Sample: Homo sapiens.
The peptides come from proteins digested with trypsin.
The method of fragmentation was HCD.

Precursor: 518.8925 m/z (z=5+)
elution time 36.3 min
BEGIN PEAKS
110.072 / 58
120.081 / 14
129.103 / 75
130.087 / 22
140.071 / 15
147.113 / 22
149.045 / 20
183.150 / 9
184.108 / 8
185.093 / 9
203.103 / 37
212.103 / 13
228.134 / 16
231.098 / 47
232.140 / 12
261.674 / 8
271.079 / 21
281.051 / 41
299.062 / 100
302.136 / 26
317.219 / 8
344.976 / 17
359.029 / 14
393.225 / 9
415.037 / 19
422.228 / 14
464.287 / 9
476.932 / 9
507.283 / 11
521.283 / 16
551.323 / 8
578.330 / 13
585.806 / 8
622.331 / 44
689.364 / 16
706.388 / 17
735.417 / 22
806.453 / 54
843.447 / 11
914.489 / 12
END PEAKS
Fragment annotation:
147.11 → y1 +K
317.22 → y3 +GL
464.29 → y4 +F
578.33 → y5 +N
706.39 → y6 +Q
843.45 → y7 +H
422.23 → y7^2
914.49 → y8 +A
507.28 → y9^2 +V
228.13 → b4^2
129.10 → y1-H2O
130.09 → y1-NH3
689.36 → y6-NH3
212.10 → b2-H2O
551.32 → b5-NH3
110.07 → Imm-H
120.08 → Imm-F
Sequence: QTKPLKVQVMHSSIVAHQNFGLK (prob. 90%)
Modified residues: none; Formula: C116H192N34O31S; Calculated monoisotopic mass: 2589.4213 Da; Explained intensity: 38%; Cleavages seen: 9 of 22; Protein: E3 ubiquitin-protein ligase UBR2 (UBR2, Q8IWV8)